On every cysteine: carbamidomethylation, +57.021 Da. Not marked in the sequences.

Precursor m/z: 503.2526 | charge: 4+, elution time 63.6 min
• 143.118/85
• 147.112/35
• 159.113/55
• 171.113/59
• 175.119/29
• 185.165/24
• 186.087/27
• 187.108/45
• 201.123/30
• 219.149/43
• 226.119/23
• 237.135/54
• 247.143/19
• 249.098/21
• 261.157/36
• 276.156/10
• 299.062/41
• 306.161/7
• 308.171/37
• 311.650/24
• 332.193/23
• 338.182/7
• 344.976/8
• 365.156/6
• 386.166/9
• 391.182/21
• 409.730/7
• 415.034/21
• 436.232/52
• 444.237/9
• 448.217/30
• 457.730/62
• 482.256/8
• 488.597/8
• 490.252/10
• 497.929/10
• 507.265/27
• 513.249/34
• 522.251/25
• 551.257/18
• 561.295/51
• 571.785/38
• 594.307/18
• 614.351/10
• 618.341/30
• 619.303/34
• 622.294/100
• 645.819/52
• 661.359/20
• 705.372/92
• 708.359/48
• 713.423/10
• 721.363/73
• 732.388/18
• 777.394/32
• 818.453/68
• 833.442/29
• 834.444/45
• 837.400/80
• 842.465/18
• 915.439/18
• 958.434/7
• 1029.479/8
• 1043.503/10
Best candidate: VHAQADVFVEHATCIANK (prob. 0.99)
Molecular formula: C87H136N26O27S; Calculated mass: 2008.9789 Da; Precursor mass error: +1.2 ppm; Intensity explained: 33%; Protein match: Reticulon-like protein (ret-1, G5EDI2); Residues: 3191-3208; Organism: Caenorhabditis elegans; Measured neutral mass: 2008.981 Da
Peak labels:
• 143.118/85 unknown
• 147.112/35 y1
• 159.113/55 unknown
• 171.113/59 unknown
• 175.119/29 unknown
• 185.165/24 unknown
• 186.087/27 unknown
• 187.108/45 unknown
• 201.123/30 unknown
• 219.149/43 unknown
• 226.119/23 unknown
• 237.135/54 b2
• 247.143/19 unknown
• 249.098/21 unknown
• 261.157/36 y2
• 276.156/10 unknown
• 299.062/41 unknown
• 306.161/7 unknown
• 308.171/37 b3
• 311.650/24 b6++
• 332.193/23 y3
• 338.182/7 unknown
• 344.976/8 unknown
• 365.156/6 unknown
• 386.166/9 internal AQAD
• 391.182/21 unknown
• 409.730/7 unknown
• 415.034/21 unknown
• 436.232/52 b4
• 444.237/9 unknown
• 448.217/30 unknown
• 457.730/62 y8++
• 482.256/8 unknown
• 488.597/8 unknown
• 490.252/10 unknown
• 497.929/10 unknown
• 507.265/27 b5
• 513.249/34 y9-H2O++
• 522.251/25 y9++
• 551.257/18 unknown
• 561.295/51 unknown
• 571.785/38 y10++
• 594.307/18 unknown
• 614.351/10 unknown
• 618.341/30 unknown
• 619.303/34 unknown
• 622.294/100 b6
• 645.819/52 unknown
• 661.359/20 unknown
• 705.372/92 unknown
• 708.359/48 unknown
• 713.423/10 unknown
• 721.363/73 b7
• 732.388/18 unknown
• 777.394/32 y7
• 818.453/68 unknown
• 833.442/29 unknown
• 834.444/45 unknown
• 837.400/80 unknown
• 842.465/18 unknown
• 915.439/18 unknown
• 958.434/7 unknown
• 1029.479/8 unknown
• 1043.503/10 y9

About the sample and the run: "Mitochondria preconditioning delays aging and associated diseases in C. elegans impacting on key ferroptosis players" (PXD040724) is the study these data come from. Sample: Caenorhabditis elegans. Sample conditions: material: whole worms; extract: tryptic digest of worm lysate. The digest was prepared with trypsin. MS/MS acquired on Q Exactive.